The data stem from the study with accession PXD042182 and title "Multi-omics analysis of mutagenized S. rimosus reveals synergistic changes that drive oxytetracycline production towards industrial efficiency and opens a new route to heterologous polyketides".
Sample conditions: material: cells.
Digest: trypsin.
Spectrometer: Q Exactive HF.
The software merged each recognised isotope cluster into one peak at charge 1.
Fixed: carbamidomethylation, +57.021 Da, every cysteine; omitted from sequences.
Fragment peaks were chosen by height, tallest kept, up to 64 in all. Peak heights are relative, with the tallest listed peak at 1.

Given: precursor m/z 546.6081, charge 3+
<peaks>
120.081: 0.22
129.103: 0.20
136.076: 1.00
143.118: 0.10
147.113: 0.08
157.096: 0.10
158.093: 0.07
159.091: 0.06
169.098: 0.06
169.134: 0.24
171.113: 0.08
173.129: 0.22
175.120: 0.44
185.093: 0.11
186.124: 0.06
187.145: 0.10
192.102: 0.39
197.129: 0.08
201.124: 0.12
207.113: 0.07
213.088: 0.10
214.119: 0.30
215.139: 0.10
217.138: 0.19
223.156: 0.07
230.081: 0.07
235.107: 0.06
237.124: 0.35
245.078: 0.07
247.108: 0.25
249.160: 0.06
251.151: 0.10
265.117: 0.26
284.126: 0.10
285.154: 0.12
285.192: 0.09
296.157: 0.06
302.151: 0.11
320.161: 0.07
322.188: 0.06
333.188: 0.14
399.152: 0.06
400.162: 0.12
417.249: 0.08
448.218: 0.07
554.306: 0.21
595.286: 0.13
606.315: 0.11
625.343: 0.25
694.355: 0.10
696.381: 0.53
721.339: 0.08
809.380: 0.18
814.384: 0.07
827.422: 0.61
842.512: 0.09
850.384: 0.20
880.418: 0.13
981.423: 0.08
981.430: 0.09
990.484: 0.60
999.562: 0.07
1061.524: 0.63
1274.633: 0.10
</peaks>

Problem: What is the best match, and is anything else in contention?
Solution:
* YTVGGVAYMAAHLER (confidence 99%)

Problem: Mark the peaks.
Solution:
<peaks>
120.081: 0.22 none
129.103: 0.20 int. VG-CO
136.076: 1.00 imm(Y)
143.118: 0.10 int. VA-CO
147.113: 0.08 none
157.096: 0.10 int. VG
158.093: 0.07 y1-NH3
159.091: 0.06 none
169.098: 0.06 none
169.134: 0.24 none
171.113: 0.08 int. VA
173.129: 0.22 int. TV-CO
175.120: 0.44 y1
185.093: 0.11 none
186.124: 0.06 none
187.145: 0.10 none
192.102: 0.39 none
197.129: 0.08 none
201.124: 0.12 int. TV
207.113: 0.07 int. AY-CO
213.088: 0.10 none
214.119: 0.30 int. VGG
215.139: 0.10 none
217.138: 0.19 none
223.156: 0.07 int. HL-CO
230.081: 0.07 none
235.107: 0.06 int. AY
237.124: 0.35 a2
245.078: 0.07 none
247.108: 0.25 b2-H2O
249.160: 0.06 none
251.151: 0.10 int. HL
265.117: 0.26 b2
284.126: 0.10 none
285.154: 0.12 int. GGVA
285.192: 0.09 none
296.157: 0.06 none
302.151: 0.11 none
320.161: 0.07 none
322.188: 0.06 int. AHL
333.188: 0.14 none
399.152: 0.06 none
400.162: 0.12 none
417.249: 0.08 y3
448.218: 0.07 none
554.306: 0.21 y4
595.286: 0.13 none
606.315: 0.11 none
625.343: 0.25 y5
694.355: 0.10 none
696.381: 0.53 y6
721.339: 0.08 none
809.380: 0.18 none
814.384: 0.07 none
827.422: 0.61 y7
842.512: 0.09 none
850.384: 0.20 none
880.418: 0.13 none
981.423: 0.08 none
981.430: 0.09 none
990.484: 0.60 y8
999.562: 0.07 none
1061.524: 0.63 y9
1274.633: 0.10 y12
</peaks>

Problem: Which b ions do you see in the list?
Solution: b2.

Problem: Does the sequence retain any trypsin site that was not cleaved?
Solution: Zero.

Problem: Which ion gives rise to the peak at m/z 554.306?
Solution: m/z 554.306 = y4; the last 4 residues (HLER), charge 1+.